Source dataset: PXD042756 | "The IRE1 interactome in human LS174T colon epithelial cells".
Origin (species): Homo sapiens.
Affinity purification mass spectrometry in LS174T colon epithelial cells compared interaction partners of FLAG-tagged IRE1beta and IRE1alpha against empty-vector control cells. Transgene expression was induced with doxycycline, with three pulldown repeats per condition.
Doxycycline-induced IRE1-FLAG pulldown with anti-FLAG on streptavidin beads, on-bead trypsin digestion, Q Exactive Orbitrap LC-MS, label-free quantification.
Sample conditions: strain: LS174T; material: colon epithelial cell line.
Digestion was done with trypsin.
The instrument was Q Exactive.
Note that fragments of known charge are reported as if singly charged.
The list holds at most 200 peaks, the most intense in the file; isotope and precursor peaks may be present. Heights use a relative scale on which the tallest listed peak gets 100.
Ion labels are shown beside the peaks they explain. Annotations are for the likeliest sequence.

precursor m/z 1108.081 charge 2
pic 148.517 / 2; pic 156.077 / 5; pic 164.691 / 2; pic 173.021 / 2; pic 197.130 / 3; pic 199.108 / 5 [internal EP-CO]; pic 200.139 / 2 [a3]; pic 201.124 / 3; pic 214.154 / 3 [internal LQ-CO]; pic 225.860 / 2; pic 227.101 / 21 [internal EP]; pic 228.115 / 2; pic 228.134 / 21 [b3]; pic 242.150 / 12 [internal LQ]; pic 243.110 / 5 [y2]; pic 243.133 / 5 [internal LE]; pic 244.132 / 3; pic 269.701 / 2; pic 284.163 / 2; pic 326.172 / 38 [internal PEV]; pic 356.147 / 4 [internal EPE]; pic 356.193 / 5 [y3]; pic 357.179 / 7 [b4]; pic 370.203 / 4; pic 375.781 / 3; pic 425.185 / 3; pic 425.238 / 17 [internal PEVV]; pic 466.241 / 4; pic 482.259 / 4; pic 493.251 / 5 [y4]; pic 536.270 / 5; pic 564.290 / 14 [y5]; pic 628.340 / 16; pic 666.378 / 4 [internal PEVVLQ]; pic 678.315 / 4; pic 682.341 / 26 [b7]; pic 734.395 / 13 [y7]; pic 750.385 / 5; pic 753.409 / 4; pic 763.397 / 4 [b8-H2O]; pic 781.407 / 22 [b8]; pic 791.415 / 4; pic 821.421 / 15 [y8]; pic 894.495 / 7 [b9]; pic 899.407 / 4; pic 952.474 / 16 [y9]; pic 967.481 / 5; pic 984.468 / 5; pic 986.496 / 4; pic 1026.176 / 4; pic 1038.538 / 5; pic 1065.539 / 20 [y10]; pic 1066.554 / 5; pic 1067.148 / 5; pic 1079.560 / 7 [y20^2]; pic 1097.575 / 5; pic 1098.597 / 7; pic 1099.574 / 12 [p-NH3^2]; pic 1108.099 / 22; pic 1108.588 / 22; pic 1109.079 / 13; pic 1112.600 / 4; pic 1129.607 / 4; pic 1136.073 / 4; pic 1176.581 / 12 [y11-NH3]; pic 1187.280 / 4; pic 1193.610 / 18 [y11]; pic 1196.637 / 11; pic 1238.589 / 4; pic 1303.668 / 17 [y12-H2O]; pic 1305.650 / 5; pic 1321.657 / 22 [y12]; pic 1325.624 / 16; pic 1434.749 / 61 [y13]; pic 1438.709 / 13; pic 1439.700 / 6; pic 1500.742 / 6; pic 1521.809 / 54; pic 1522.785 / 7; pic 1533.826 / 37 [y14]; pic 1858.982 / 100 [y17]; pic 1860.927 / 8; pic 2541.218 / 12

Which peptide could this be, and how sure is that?
  GGLEPEVVLQQLMSGLAHLHS [0.99]

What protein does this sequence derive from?
Serine/threonine-protein kinase/endoribonuclease IRE2 (ERN2, Q76MJ5), residues 610 to 630.

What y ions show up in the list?
y2, y3, y4, y5, y7, y8, y9, y10, y11, y12, y13, y14, y17 and y20.

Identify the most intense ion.
m/z 1858.982: y17, the last 17 residues (PEVVLQQLMSGLAHLHS), charge 1+.